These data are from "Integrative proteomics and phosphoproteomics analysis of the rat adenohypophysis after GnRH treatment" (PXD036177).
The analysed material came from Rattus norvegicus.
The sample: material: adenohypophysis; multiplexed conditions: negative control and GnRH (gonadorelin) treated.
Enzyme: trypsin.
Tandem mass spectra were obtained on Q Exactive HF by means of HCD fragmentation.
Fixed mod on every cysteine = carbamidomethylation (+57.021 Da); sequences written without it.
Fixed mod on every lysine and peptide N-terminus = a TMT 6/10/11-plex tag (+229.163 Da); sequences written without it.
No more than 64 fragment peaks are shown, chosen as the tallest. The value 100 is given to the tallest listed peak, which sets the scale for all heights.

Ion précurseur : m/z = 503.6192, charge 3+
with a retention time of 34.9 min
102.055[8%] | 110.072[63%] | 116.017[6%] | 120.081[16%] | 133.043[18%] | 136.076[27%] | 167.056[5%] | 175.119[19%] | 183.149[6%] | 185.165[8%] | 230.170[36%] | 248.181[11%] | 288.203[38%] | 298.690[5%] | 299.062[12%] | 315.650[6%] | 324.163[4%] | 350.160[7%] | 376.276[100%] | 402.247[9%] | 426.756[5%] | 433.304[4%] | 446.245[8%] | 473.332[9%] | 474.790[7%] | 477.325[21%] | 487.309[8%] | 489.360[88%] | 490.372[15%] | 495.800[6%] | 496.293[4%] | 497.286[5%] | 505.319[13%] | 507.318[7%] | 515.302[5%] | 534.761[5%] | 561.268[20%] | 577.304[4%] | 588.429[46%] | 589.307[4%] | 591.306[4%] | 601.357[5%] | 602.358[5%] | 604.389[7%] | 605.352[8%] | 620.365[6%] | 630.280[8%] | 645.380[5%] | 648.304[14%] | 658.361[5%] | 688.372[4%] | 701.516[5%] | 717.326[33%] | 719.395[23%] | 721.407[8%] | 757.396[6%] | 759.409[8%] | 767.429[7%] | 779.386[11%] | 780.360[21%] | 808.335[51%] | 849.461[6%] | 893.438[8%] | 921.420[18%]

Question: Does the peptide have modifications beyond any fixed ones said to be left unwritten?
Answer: No, there is none to report.

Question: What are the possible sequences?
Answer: TDDSCIVLK
How sure: 99%
Other contenders: none close

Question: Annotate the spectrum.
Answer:
376.28 → y_1
489.36 → y_2
588.43 → y_3
701.52 → y_4
474.79 → y_6^2+
446.25 → b_2
561.27 → b_3
648.30 → b_4
808.34 → b_5
921.42 → b_6
133.04 → imm(C(cam))
230.17 → whole tag

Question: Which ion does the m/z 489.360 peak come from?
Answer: The ion at m/z 489.360 is y_2, corresponding to the last 2 residues (LK), charge 1+.

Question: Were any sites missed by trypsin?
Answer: Zero.

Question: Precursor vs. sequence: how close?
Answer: Computed m/z 503.6180, giving +2.4 ppm error.

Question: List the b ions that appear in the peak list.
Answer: b2, b3, b4, b5 and b6.